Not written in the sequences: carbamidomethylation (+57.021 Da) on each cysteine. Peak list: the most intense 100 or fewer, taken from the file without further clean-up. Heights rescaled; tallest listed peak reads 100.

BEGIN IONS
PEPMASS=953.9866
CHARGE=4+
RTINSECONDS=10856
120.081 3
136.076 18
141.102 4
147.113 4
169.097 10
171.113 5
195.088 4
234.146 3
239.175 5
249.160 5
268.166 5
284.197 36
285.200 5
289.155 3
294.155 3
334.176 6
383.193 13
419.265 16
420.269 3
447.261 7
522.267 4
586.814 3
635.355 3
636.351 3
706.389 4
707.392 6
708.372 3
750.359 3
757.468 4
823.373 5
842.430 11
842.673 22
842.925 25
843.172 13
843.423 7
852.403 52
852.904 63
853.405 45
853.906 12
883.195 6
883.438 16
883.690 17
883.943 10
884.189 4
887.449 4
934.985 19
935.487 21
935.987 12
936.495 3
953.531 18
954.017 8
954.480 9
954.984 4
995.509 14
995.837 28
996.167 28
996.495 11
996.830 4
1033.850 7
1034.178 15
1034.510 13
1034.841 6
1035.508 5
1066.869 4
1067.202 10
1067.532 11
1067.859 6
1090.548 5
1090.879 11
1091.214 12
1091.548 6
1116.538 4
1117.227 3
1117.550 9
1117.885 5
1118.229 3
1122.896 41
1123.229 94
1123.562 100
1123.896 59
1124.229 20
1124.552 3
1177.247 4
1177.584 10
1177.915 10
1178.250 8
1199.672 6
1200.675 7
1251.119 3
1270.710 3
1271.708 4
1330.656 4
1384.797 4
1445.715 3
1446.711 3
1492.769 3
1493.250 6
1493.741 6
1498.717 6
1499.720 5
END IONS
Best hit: LGIYPAVDPLDSTSRIMDPNIVGSEHYDVARGVQK - 90%
Mods: none | Calculated mass: 3811.9203 Da | Intensity explained: 61% | Cleavages seen: 12 of 34 | From protein: ATP synthase F(1) complex subunit beta, mitochondrial (ATP5F1B, P06576) | Position in protein: 392-426 | Protein's organism: Homo sapiens | Observed mass: 3811.917 Da
Labelled peaks:
* 136.076 = immonium Y
* 147.113 = y1
* 171.113 = b2
* 268.166 = internal-PAV
* 284.197 = b3
* 285.200 = b3 13C
* 334.176 = internal-GIY
* 383.193 = internal-PAVD
* 419.265 = a4
* 420.269 = a4 13C
* 447.261 = b4
* 586.814 = y10++
* 757.468 = y7
* 883.195 = y32++++
* 883.438 = y32++++ 13C
* 883.690 = y32++++ 13C2
* 883.943 = y32++++ 13C3
* 934.985 = y17++
* 935.487 = y17++ 13C
* 935.987 = y17++ 13C2
* 936.495 = y17++ 13C3
* 995.509 = y27+++
* 995.837 = y27+++ 13C
* 996.167 = y27+++ 13C2
* 996.495 = y27+++ 13C3
* 1033.850 = y28+++
* 1034.178 = y28+++ 13C
* 1034.510 = y28+++ 13C2
* 1034.841 = y28+++ 13C3
* 1066.869 = y29+++
* 1067.202 = y29+++ 13C
* 1067.532 = y29+++ 13C2
* 1067.859 = y29+++ 13C3
* 1090.548 = y30+++
* 1090.879 = y30+++ 13C
* 1091.214 = y30+++ 13C2
* 1091.548 = y30+++ 13C3
* 1122.896 = y31+++
* 1123.229 = y31+++ 13C
* 1123.562 = y31+++ 13C2
* 1123.896 = y31+++ 13C3
* 1177.247 = y32+++
* 1177.584 = y32+++ 13C
* 1177.915 = y32+++ 13C2
* 1178.250 = y32+++ 13C3
* 1445.715 = y13
* 1446.711 = y13 13C
* 1492.769 = y27++

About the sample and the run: The sample under study is from Homo sapiens. Sample details: method: Q Exactive, LC-MS/MS. MS/MS fragmentation: HCD.